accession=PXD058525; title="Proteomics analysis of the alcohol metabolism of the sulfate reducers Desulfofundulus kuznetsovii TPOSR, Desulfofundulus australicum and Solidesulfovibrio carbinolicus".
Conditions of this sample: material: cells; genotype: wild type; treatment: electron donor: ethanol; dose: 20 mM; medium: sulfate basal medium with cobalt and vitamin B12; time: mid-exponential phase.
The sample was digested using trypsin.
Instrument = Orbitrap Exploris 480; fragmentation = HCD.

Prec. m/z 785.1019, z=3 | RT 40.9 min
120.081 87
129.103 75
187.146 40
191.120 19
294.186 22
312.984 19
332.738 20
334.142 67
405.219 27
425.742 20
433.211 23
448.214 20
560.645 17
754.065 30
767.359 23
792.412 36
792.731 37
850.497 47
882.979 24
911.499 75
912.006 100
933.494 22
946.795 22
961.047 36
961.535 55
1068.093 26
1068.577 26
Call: FADVVGPQFTAEKLPVAAAFFK - 90%
Mass error: +13.6 ppm; Explained intensity: 67%; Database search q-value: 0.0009; Precursor neutral mass: 2352.284 Da; Order not shown by the fragments: F1-A2, P7-L14, P15-F20, F21-K22
Fragment assignments: 912.006 y17 2+ isotope, 120.081 immonium F, 911.499 y17 2+, 129.103 y1-H2O, 334.142 b3, 850.497 y8, 961.047 y18 2+, 792.412 b15-NH3 2+, 405.219 a4, 1068.093 y20 2+, 882.979 y16 2+, 433.211 b4, 294.186 y2, 425.742 y8 2+, 191.120 a2